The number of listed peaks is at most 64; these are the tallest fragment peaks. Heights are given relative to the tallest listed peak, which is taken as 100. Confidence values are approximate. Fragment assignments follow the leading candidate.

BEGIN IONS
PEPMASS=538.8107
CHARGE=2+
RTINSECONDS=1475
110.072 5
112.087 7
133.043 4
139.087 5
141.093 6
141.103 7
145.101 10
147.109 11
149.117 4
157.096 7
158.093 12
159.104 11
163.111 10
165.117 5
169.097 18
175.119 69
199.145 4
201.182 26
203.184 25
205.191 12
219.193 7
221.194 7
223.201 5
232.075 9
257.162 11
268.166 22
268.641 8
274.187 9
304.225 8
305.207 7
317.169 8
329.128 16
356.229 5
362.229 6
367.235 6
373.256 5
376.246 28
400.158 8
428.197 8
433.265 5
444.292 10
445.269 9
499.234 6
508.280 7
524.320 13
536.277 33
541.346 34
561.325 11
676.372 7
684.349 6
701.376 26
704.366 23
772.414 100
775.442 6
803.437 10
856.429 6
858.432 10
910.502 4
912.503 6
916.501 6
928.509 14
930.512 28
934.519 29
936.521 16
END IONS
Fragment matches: 175.119 is y1 +R, 274.187 is y2 +V, 373.256 is y3 +V, 444.292 is y4 +A, 541.346 is y5 +P, 701.376 is y6 +C[Carbamidomethyl], 376.246 is b1 +[iTRAQ8plex]-A, 536.277 is b2 +C[Carbamidomethyl], 704.366 is b4 +PA, 803.437 is b5 +V, 158.093 is y1-NH3, 257.162 is y2-NH3, 356.229 is y3-NH3, 524.320 is y5-NH3, 684.349 is y6-NH3, 508.280 is a2, 676.372 is a4, 775.442 is a5, 268.166 is internal PAV, 329.128 is internal C[Carbamidomethyl]PA, 367.235 is internal PAVV, 428.197 is internal C[Carbamidomethyl]PAV, 112.087 is R-NH3 immonium, 133.043 is C(cam) immonium
Best match: [iTRAQ8plex]-AC[Carbamidomethyl]PAVVR (prob. 0.99)
Mods: an iTRAQ 8-plex tag on the N-terminus and carbamidomethylation on C2
Theoretical neutral mass: 1075.6115 Da
Mass error: -4.3 ppm
Intensity explained: 44%
Taxon: Capra hircus
Observed mass: 1075.607 Da

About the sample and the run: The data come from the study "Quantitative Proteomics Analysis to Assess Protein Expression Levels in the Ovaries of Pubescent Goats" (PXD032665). The sample material stems from Capra hircus. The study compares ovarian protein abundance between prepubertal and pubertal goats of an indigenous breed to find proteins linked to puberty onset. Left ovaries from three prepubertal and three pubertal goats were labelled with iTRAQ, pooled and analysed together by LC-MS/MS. Conditions of this sample: strain: Anhui white goat; material: ovary; itraq mix: prepubertal and pubertal ovaries. Digestion protease: trypsin. Source instrument: Q Exactive HF.